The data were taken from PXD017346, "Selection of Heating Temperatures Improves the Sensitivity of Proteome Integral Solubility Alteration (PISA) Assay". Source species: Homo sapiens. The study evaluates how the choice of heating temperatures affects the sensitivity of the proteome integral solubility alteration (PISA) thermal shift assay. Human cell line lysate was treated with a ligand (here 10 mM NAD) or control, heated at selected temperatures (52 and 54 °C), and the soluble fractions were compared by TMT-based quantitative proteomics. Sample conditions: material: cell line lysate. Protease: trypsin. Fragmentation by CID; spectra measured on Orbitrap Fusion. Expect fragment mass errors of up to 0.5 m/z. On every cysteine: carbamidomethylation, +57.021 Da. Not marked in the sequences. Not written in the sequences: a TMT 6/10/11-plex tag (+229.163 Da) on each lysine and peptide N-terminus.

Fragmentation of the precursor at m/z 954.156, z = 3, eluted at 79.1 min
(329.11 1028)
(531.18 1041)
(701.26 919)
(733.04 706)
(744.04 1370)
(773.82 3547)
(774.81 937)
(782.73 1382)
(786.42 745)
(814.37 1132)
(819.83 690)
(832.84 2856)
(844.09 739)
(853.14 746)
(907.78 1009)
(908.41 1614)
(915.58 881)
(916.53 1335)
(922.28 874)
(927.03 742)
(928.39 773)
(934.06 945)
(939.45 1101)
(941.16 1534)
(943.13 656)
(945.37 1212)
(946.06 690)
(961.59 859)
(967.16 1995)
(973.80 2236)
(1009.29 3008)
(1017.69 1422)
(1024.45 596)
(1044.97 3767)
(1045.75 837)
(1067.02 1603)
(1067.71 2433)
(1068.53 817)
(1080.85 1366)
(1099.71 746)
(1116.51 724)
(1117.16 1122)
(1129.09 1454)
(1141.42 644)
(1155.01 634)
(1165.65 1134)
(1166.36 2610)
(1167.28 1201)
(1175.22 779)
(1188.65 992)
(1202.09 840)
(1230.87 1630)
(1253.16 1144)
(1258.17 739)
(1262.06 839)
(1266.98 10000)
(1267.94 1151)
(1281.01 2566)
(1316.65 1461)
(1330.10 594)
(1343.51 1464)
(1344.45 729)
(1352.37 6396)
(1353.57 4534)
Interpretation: ATEGILFFNLELSQMAAPAFEPGR with a sodium ion in place of a proton (+21.982 Da) (unlocalised) 40%
Matched peaks:
329.11  y_3
531.18  b_3
701.26  b_5
786.42  a_6
814.37  b_6
819.83  y_15^2
844.09  b_13^2
908.41  b_14^2
915.58  y_9
961.59  b_7
973.80  b_15^2
1009.29  b_16^2
1024.45  y_18^2
1044.97  b_17^2
1080.85  y_19^2
1165.65  y_21^2
1202.09  b_20^2
1266.98  b_21^2
1281.01  y_23^2